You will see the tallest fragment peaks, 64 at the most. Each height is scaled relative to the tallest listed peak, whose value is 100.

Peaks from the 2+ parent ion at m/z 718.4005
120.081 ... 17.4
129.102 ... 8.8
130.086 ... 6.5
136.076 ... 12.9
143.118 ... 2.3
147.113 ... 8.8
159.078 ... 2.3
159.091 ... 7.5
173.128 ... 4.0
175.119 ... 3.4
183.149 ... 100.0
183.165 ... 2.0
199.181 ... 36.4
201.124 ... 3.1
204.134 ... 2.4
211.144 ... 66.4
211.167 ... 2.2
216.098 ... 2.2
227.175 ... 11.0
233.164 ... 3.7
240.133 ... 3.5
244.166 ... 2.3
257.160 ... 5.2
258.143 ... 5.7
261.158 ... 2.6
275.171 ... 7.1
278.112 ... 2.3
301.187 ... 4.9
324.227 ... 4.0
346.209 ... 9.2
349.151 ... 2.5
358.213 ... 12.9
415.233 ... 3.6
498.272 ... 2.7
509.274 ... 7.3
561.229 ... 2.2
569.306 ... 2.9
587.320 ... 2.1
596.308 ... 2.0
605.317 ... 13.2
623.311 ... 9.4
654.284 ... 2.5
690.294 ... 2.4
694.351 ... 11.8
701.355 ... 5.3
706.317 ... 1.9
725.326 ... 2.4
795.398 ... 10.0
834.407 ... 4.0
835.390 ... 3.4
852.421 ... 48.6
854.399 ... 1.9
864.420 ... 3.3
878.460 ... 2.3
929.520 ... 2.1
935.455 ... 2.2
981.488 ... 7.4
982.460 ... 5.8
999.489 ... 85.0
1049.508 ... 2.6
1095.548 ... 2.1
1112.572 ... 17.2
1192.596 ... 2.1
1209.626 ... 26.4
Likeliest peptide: IIPIFGTANYAQK
Conf.: 99%
PTMs: none
Formula: C68H106N16O18
Monoisotopic mass: 1434.7871 Da
Bonds covered: 11 of 12
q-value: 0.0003
Observed mass: 1434.786 Da
Peptide ends: one end was not made by the enzyme
Order not shown by the fragments: none
Labelled peaks:
120.081 → immonium F
129.102 → y1-H2O
130.086 → y1-NH3
136.076 → immonium Y
147.113 → y1
159.078 → GT internal
183.149 → IP-CO internal
199.181 → a2
211.144 → IP internal
227.175 → b2
233.164 → IF-CO internal
257.160 → y2-H2O
258.143 → y2-NH3
261.158 → IF internal
275.171 → y2
278.112 → NY internal
324.227 → b3
346.209 → y3
349.151 → ANY internal
358.213 → PIF internal
415.233 → PIFG internal
509.274 → y4
587.320 → PIFGTA internal
596.308 → y11-H2O++
605.317 → y11++
623.311 → y5
694.351 → y6
795.398 → y7
834.407 → y8-H2O
835.390 → y8-NH3
852.421 → y8
982.460 → y9-NH3
999.489 → y9
1095.548 → y10-NH3
1112.572 → y10
1192.596 → y11-NH3
1209.626 → y11

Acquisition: Species of origin: Homo sapiens. Recorded for this sample: material: cord blood serum; clinical group: HLA-conferred type 1 diabetes risk; time: birth. The digest was prepared with trypsin. Peptides were fragmented with HCD and the spectra were recorded on Q Exactive HF.